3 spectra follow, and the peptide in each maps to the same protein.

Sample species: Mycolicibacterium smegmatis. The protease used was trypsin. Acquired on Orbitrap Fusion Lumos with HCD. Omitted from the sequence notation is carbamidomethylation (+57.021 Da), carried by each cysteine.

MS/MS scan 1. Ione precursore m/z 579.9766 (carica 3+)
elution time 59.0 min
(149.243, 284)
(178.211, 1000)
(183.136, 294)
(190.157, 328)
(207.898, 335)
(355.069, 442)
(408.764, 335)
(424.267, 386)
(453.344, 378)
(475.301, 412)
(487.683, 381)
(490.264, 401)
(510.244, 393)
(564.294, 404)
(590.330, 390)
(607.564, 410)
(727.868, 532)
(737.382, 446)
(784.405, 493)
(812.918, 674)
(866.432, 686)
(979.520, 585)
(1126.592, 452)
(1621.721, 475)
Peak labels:
y4 475.30
y5 590.33
y6 737.38
y7 866.43
y8 979.52
y8^2 490.26
y9 1126.59
y12^2 727.87
y13^2 784.41
y14^2 812.92
Call: LGLDNVFLEFDTAKR
Reliability: firm, 99%

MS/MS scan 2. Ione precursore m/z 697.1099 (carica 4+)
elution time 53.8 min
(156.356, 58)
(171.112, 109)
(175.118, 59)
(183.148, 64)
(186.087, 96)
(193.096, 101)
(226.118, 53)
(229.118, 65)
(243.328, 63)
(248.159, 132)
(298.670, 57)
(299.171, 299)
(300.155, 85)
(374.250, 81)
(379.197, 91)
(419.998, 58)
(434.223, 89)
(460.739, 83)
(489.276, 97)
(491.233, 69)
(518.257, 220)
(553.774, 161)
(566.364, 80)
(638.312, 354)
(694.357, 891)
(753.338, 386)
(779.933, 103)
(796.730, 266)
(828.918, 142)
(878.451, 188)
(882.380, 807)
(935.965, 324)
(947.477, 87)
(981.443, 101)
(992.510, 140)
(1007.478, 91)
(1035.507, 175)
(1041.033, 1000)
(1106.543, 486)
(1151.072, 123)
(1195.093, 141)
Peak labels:
y1 175.12
y3 374.25
y4 489.28
y14^2 828.92
y15^2 878.45
y16^2 935.97
y17^2 992.51
y18^2 1041.03
y18^3 694.36
y20^2 1151.07
y21^3 796.73
b2 171.11
b3 299.17
int GQ 186.09
int LD 229.12
Call: LGQVSGYPLDVTDRESFATFLDKAR
Reliability: firm, 99%
Further peaks fit a co-eluting peptide: VGDEVHVALDAVEDGFGETK [z=3] - y2 248.16, y4 434.22, y6 638.31, y7 753.34, y8 882.38, y9 981.44, b10 1035.51, b11 1106.54

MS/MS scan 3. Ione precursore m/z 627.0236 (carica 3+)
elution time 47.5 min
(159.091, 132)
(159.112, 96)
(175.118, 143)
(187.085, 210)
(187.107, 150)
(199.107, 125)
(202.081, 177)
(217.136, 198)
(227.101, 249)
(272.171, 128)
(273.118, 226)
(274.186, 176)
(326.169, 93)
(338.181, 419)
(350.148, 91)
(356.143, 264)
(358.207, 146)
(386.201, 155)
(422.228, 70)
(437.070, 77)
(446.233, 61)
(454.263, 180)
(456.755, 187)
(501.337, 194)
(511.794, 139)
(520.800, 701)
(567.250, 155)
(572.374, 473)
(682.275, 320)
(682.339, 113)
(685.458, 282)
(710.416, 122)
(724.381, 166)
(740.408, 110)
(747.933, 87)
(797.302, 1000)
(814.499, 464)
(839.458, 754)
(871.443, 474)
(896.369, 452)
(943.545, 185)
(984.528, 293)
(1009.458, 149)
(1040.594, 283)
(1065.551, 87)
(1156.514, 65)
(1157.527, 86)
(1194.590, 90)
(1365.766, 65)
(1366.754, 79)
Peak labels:
y5 501.34
y6 572.37
y7 685.46
y8 814.50
y9 943.55
y10 1040.59
y10^2 520.80
y13 1365.77
b3 202.08
b4 273.12
b5 386.20
b8 710.42
b9 839.46
b11 1065.55
b12 1194.59
y10-H2O^2 511.79
a5 358.21
int PVE 326.17
int EPE 356.14
int KPVE 454.26
Call: SGGAIKPVEPEEIAAAIVK
Reliability: firm, 99%

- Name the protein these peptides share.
  Oxidoreductase YqjQ (MSMEG_0771, A0QQI9).

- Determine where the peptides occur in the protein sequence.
  LGQVSGYPLDVTDRESFATFLDKAR (53-77), SGGAIKPVEPEEIAAAIVK (198-216), LGLDNVFLEFDTAKR (253-267).

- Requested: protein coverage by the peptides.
  Together they cover 59 out of 286 residues (21%).